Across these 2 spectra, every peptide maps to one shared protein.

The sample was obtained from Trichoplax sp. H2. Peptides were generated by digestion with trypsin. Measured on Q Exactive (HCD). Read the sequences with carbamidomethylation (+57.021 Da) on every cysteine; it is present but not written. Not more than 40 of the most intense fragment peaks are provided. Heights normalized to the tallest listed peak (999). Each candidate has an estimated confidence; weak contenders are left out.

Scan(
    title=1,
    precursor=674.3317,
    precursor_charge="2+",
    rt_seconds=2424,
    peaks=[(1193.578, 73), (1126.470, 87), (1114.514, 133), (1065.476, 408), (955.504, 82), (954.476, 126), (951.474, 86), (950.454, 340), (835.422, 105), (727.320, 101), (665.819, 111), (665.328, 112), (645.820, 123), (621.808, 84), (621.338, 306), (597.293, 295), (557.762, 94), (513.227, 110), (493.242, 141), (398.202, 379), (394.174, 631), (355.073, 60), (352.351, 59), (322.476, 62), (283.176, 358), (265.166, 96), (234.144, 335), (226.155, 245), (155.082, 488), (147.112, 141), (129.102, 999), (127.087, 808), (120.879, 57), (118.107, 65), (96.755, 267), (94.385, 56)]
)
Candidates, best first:
#1 GPKDDVDKVCSK	secure, 99%
Peak labels: 147.112 [y1], 234.144 [y2], 394.174 [y3], 493.242 [y4], 621.338 [y5], 835.422 [y7], 950.454 [y8], 1065.476 [y9], 1193.578 [y10], 597.293 [y10^2], 645.820 [y11^2], 155.082 [b2], 283.176 [b3], 398.202 [b4], 513.227 [b5], 727.320 [b7], 954.476 [b9], 1114.514 [b10], 557.762 [b10^2], 129.102 [y1-H2O], 265.166 [b3-H2O], 127.087 [a2], 665.328 [p-H2O^2], 665.819 [p-NH3^2], 226.155 [internal PK]

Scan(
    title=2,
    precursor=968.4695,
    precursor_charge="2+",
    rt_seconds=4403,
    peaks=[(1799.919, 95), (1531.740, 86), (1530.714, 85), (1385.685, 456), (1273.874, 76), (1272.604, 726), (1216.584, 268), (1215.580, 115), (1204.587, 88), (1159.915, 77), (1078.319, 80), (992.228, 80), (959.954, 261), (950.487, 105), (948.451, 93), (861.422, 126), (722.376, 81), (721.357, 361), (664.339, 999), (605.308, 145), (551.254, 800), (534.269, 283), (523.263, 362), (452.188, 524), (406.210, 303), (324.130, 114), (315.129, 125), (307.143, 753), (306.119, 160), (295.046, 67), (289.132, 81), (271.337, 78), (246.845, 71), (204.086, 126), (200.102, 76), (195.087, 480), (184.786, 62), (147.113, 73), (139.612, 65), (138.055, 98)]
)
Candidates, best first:
#1 HGEQVLGPEQQQAQVCK	secure, 99%
Peak labels: 147.113 [y1], 307.143 [y2], 406.210 [y3], 534.269 [y4], 605.308 [y5], 861.422 [y7], 1215.580 [y10], 1272.604 [y11], 1385.685 [y12], 195.087 [b2], 324.130 [b3], 452.188 [b4], 551.254 [b5], 664.339 [b6], 721.357 [b7], 1530.714 [b14], 289.132 [y2-H2O], 306.119 [b3-H2O], 523.263 [a5], 959.954 [p-NH3^2], 200.102 [internal QA], 315.129 [internal GEQ]

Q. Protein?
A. K Homology domain-containing protein (TRIADDRAFT_26766, B3S083, Trichoplax adhaerens).

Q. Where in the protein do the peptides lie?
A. HGEQVLGPEQQQAQVCK (66-82), GPKDDVDKVCSK (533-544).

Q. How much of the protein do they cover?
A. 29 of 1244 residues covered (2%).